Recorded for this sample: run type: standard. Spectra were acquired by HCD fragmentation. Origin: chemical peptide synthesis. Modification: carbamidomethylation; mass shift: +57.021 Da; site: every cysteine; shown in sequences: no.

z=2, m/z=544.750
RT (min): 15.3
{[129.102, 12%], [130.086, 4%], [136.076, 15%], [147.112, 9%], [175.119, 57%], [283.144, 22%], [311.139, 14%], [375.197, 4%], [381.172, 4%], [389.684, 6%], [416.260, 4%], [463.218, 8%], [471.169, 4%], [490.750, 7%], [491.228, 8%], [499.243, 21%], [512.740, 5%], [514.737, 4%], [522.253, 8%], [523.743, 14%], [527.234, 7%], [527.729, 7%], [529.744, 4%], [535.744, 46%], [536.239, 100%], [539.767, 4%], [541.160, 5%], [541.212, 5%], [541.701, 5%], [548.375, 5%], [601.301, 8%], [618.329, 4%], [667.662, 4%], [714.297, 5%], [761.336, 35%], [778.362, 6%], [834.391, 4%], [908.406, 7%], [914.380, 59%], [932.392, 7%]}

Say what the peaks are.
175.12  y1
375.20  y3
618.33  y5
778.36  y6
389.68  y6^2
463.22  y7^2
311.14  b2
471.17  b3
714.30  b5
914.38  b7
601.30  y5-NH3
761.34  y6-NH3
381.17  y6-NH3^2
908.41  y7-NH3
283.14  a2
535.74  prec-H2O^2
536.24  prec-NH3^2
136.08  immonium Y

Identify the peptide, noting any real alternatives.
YFCSRAER (0.98)

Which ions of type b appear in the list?
b2, b3, b5 and b7.